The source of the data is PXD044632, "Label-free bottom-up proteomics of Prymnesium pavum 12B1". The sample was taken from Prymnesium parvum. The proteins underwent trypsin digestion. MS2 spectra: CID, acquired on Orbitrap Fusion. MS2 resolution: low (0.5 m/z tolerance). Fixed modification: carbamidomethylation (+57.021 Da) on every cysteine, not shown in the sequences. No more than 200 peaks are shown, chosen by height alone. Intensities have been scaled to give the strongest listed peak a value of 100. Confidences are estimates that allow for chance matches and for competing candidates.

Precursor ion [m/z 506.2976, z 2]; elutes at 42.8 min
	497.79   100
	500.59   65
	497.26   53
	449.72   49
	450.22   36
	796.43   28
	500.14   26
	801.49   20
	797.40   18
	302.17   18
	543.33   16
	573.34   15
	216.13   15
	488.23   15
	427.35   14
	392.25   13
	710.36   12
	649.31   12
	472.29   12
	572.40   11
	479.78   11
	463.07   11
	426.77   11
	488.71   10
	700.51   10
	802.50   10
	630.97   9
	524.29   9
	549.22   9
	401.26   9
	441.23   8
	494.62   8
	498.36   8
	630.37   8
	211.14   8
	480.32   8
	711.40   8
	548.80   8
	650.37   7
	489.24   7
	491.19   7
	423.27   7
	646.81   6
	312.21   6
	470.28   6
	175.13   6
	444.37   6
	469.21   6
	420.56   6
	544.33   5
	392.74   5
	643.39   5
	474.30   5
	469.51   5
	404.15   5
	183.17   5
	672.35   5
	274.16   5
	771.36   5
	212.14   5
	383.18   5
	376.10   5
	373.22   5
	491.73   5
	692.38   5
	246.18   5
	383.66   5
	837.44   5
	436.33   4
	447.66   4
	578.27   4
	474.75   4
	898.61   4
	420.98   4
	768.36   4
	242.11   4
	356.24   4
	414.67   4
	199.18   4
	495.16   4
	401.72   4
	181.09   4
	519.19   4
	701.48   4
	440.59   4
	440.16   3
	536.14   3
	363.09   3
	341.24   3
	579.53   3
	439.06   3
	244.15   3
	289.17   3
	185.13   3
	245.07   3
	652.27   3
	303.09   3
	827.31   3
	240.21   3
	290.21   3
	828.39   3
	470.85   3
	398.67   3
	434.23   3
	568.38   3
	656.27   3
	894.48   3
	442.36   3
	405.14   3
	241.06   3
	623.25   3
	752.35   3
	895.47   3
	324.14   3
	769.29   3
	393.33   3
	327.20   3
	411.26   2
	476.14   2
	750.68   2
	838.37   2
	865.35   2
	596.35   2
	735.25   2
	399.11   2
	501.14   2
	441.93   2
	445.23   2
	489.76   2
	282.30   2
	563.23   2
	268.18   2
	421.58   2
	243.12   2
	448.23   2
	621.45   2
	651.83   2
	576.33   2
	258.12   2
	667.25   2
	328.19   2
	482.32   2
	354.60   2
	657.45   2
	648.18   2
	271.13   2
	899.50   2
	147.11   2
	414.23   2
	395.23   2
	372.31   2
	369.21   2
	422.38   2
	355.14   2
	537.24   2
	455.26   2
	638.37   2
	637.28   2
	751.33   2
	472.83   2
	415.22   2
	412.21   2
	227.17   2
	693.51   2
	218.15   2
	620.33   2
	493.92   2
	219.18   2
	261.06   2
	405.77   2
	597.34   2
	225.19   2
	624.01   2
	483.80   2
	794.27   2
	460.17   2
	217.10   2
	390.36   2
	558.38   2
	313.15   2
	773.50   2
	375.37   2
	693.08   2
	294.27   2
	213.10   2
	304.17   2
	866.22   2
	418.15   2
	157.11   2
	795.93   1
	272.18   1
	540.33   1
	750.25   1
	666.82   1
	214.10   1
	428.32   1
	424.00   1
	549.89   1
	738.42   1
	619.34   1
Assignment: LPTGAQAVVR (very strong)
Precursor mass error: -6.5 ppm; Backbone bonds with an ion: 9 of 9; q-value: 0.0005; Protein's organism: Prymnesium parvum; Measured neutral mass: 1010.581 Da; Order taken from the database: none
Peak annotations: y1 175.13; a2 183.17; b2 211.14; y2 274.16; b3 312.21; y3 373.22; y8^2 401.26; y4-17 427.35; y4-17 isotope 428.32; y4 444.37; y4 isotope 445.23; y9^2 449.72; precursor-18^2 497.79; b6 568.38; y5 572.40; y6 643.39; y7 700.51; y7 isotope 701.48; y8 801.49; y8 isotope 802.50; b9 837.44; b9 isotope 838.37